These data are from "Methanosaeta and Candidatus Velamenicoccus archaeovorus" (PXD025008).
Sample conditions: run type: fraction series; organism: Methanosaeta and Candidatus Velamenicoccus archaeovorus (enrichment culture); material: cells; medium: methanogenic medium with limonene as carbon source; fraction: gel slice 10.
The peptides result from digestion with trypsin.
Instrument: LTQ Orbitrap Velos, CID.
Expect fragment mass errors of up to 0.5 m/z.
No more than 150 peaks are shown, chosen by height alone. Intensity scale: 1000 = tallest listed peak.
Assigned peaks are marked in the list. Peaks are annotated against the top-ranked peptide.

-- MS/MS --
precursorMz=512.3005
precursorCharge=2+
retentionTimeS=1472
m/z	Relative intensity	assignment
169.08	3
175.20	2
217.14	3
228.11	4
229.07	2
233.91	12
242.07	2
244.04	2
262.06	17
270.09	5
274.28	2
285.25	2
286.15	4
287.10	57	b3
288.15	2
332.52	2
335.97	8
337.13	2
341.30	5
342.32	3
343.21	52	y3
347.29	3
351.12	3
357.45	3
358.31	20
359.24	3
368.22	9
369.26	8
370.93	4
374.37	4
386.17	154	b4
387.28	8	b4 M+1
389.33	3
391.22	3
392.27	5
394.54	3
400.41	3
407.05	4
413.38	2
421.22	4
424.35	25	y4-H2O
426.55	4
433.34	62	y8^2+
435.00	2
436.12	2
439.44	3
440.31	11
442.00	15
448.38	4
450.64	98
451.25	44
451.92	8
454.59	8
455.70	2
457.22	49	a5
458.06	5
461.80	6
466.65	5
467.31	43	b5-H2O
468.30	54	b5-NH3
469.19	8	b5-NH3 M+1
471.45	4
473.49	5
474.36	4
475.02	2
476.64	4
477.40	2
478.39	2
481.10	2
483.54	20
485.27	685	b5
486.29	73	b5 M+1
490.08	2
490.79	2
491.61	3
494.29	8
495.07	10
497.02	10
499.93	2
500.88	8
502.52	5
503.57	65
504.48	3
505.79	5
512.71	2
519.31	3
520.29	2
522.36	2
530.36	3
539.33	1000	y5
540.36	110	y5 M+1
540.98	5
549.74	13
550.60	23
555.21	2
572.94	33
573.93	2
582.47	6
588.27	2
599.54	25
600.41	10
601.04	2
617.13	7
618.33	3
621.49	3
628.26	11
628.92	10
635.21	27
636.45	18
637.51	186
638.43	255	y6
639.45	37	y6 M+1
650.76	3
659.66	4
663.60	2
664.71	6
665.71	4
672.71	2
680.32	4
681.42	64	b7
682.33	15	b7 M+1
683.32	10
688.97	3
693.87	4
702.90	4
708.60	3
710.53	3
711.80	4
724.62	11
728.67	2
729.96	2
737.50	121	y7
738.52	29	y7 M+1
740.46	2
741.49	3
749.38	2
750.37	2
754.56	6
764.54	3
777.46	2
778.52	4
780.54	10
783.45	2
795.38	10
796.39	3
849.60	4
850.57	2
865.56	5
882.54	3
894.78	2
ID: TGQVVPVPAR (0.99)
Modifications: none | Formula: C45H78N14O13 | Monoisotopic mass: 1022.5873 Da | Error: -0.8 ppm | Bond coverage: 5 of 9 | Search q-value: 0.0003 | Measured neutral mass: 1022.586 Da